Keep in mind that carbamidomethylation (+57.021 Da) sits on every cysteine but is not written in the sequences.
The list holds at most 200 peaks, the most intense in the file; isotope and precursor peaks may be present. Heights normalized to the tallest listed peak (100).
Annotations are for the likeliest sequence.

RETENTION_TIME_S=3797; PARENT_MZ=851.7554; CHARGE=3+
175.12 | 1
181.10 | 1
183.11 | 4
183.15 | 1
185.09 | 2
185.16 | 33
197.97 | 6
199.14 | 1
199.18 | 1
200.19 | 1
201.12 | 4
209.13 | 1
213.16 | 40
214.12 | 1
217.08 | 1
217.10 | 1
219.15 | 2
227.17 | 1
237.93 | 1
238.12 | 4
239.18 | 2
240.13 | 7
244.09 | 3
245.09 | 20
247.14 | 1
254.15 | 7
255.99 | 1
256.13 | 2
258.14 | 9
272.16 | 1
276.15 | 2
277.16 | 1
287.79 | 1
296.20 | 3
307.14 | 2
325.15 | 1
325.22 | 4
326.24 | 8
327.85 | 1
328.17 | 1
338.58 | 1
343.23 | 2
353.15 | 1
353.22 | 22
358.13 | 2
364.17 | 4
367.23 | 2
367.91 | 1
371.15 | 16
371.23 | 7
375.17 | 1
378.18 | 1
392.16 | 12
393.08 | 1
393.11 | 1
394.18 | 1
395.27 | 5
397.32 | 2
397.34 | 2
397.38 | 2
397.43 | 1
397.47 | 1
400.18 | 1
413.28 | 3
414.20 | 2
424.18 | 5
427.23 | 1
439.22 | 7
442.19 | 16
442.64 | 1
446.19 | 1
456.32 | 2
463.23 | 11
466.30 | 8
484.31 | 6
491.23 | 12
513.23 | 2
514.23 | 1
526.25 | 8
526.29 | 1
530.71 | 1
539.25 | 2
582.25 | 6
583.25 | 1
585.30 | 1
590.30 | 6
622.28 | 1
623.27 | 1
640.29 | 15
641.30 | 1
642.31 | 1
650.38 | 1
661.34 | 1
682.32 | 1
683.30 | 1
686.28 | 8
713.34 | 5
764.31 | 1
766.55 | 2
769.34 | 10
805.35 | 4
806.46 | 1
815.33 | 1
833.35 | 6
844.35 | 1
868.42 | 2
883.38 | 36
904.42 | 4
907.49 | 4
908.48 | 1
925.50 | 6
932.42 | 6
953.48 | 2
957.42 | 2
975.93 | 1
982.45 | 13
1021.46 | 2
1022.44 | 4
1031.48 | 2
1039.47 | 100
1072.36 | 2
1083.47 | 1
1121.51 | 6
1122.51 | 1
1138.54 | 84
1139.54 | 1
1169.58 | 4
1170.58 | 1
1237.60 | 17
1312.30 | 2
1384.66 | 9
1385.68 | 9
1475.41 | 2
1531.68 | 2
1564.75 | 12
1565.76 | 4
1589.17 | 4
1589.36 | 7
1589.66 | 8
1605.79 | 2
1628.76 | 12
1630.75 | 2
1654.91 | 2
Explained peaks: 1039.47 is y9; 1138.54 is y10; 213.16 is b2; 883.38 is y7; 185.16 is a2; 245.09 is int(PM(ox)); 1237.60 is y11; 371.15 is int(PSAD); 442.19 is y7 2+; 640.29 is y5; 982.45 is y8; 491.23 is int(PM(ox)FV); 1564.75 is y14-CH4SO; 392.16 is int(PM(ox)F); 1628.76 is y14; 769.34 is y6; 258.14 is y2-H2O; 1384.66 is y12; 326.24 is b3; 466.30 is b5-H2O; 526.25 is y4; 254.15 is int(ISA-H2O); 439.22 is y3; 925.50 is b10; 590.30 is int(PM(ox)FVV); 1121.51 is y10-NH3; 484.31 is b5; 395.27 is b4-H2O; 1565.76 is y14-CH4SO 13C; 238.12 is int(SAP-H2O); 1169.58 is b12; 907.49 is b10-H2O; 1022.44 is y9-NH3; 201.12 is int(IS); 183.11 is int(IS-H2O); 244.09 is int(NE); 413.28 is b4; 256.13 is int(SAP); 1021.46 is y9-H2O; 185.09 is int(PS); 276.15 is y2; 219.15 is int(FV-CO); 456.32 is a5; 358.13 is int(NEN); 539.25 is int(PSADAP); 272.16 is int(ISA); 622.28 is y5-H2O; 623.27 is y5-NH3; 227.17 is int(II); 247.14 is int(FV); 650.38 is b7-H2O; 400.18 is int(GVNE); 394.18 is int(M(ox)FV); 199.18 is int(II-CO); 214.12 is int(VN); 277.16 is y2 13C; 199.14 is int(VV); 217.10 is int(PM(ox)-CO); 641.30 is y5 13C; 1170.58 is b12 13C; 1122.51 is y10-NH3 13C; 1139.54 is y10 13C; 908.48 is b10-H2O 13C
Hits:
  VIISAPSADAPM(ox)FVVGVNENSYEK - near certain
PTMs: oxidation on M12 | Formula: C113H177N27O38S | Calculated monoisotopic mass: 2552.2469 Da | Mass error: -1.0 ppm | Bond coverage: 16 of 23

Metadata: Origin (species): Schistosoma mansoni. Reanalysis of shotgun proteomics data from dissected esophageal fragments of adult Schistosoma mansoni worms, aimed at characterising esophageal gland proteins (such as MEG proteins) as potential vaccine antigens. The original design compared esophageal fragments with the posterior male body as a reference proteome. Conditions of this sample: material: esophageal fragment of adult worm; time: adult, 45 days after mouse infection. Proteins were digested with trypsin. Run on Q Exactive HF.